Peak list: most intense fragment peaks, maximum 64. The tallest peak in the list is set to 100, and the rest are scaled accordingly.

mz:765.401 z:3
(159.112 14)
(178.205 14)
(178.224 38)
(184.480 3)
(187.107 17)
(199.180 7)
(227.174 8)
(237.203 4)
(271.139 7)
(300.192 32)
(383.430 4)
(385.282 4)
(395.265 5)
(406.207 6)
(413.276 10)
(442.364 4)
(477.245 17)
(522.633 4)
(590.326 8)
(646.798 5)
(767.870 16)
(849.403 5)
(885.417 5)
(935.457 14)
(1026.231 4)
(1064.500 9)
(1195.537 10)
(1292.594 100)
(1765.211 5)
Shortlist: {"SVLLLAYK(+114.04)PMEGNFEEIAR": "confident"}
Formula: C103H164N26O31S; Theoretical neutral mass: 2293.1777 Da; Matched intensity: 76%; Bonds covered: 9 of 18; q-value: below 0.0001; Source protein: DNA damage-binding protein 1 (DDB1, Q16531); Precursor neutral mass: 2293.181 Da; Residues whose order the peaks leave open: S1-V2, L5-A6, G12-R19
Fragment ions: 935.46 -> y8, 1064.50 -> y9 +E, 1195.54 -> y10 +M, 1292.59 -> y11 +P, 646.80 -> y11++, 767.87 -> y12++ +K(+114.04), 849.40 -> y13++ +Y, 187.11 -> b2 +SV, 300.19 -> b3 +L, 413.28 -> b4 +L, 395.27 -> b4-H2O, 159.11 -> a2, 385.28 -> a4, 199.18 -> int. LL-CO, 227.17 -> int. LL, 406.21 -> int. YK(+114.04), 477.25 -> int. AYK(+114.04), 590.33 -> int. LAYK(+114.04)

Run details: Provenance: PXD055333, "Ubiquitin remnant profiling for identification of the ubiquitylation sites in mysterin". This one is from Homo sapiens. Experimental condition: strain: HEK293T; material: cells; genotype: mysterin RZ finger mutant (H4509A) overexpression; extract: K-ε-GG ubiquitin remnant peptide enrichment. The protein sample was treated with trypsin for digestion. Fragmentation by HCD; spectra measured on Orbitrap Fusion Lumos.